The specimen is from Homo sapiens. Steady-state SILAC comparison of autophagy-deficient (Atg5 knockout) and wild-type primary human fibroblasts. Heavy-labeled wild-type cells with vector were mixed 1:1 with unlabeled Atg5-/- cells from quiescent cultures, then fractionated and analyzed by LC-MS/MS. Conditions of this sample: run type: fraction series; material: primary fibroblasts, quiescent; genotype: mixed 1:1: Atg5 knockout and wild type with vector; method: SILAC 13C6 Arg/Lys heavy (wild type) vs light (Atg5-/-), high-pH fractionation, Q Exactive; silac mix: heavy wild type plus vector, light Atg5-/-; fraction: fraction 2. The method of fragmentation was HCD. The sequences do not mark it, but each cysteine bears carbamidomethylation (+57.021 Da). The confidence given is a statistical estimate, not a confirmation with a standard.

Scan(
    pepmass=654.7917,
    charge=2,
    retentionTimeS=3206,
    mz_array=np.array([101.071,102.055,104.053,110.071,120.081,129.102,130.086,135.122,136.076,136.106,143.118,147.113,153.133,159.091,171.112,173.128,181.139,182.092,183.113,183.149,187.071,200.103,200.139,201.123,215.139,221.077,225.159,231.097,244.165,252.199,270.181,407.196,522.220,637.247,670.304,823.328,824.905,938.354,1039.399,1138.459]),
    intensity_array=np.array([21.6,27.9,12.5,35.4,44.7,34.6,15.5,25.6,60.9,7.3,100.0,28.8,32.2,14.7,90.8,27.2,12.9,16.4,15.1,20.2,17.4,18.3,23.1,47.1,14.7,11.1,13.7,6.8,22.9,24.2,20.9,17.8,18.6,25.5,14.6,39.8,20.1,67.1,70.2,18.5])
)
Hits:
1. GIVTN[Deamidated]WDDMEK	99%
Formula: C56H85N13O21S | Calculated monoisotopic mass: 1307.5704 Da | Mass error: -1.2 ppm | Matched intensity: 60% | Bonds covered: 8 of 10 | Neutral mass: 1307.569 Da | Order not shown by the fragments: G1-I2, M9-E10
Peak annotations: 102.055 -> imm(E); 104.053 -> imm(M); 129.102 -> y1-18; 130.086 -> y1-17; 143.118 -> a2; 147.113 -> y1; 159.091 -> imm(W); 171.112 -> b2; 173.128 -> internal VT-28; 183.113 -> internal VT-18; 201.123 -> internal VT; 270.181 -> b3; 407.196 -> y3; 522.220 -> y4; 637.247 -> y5; 823.328 -> y6; 938.354 -> y7; 1039.399 -> y8; 1138.459 -> y9